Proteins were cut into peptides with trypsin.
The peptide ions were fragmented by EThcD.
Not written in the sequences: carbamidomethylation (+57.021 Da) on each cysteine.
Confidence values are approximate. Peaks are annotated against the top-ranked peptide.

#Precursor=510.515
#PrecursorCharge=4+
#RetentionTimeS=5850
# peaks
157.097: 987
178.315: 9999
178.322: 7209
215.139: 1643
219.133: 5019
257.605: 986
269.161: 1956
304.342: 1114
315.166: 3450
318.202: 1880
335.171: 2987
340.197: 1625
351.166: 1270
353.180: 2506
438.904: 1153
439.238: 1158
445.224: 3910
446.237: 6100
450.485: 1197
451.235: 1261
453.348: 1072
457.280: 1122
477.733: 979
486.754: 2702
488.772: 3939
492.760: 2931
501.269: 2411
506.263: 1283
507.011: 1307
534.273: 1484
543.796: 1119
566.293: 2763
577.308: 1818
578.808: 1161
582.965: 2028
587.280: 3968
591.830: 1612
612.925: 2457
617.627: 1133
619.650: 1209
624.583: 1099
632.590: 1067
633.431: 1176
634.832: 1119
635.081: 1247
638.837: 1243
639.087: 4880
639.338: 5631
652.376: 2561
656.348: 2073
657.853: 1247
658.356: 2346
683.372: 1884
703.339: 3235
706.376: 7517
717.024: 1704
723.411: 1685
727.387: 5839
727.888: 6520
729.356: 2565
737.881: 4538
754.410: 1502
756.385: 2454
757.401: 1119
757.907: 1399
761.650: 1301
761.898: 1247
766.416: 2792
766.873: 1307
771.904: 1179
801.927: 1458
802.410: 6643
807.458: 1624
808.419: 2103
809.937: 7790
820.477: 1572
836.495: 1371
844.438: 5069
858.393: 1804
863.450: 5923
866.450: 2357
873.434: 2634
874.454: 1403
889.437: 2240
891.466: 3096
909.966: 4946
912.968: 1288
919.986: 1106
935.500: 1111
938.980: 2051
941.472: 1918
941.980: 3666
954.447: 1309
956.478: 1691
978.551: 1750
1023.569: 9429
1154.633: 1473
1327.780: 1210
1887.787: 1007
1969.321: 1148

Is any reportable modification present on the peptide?
Modifications to report: none.

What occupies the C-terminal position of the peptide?
Arginine, i.e. R.

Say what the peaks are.
y8++: 451.235
y9++: 486.754
y14++: 809.937
y15++: 874.454
z3+: 353.180
z5+: 587.280
z6++: 351.166
z9+: 956.478
z11++: 591.830
z12++: 656.348
z13++: 737.881
z14++: 801.927
z15++: 866.450
z16++: 909.966
b8+: 954.447
b8++: 477.733
b9++: 534.273
c5+: 566.293
c6+: 729.356
c7+: 858.393
c13++: 727.387
c15++: 844.438
c16++: 912.968
c17++: 941.472
int(LNS): 315.166
c13++ isotope: 727.888
c17++ isotope: 941.980

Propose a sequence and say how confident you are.
FGSEKYEIIAALNSFHGR (confidence 0.99)

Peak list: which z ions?
z3, z5, z6, z9, z11, z12, z13, z14, z15 and z16.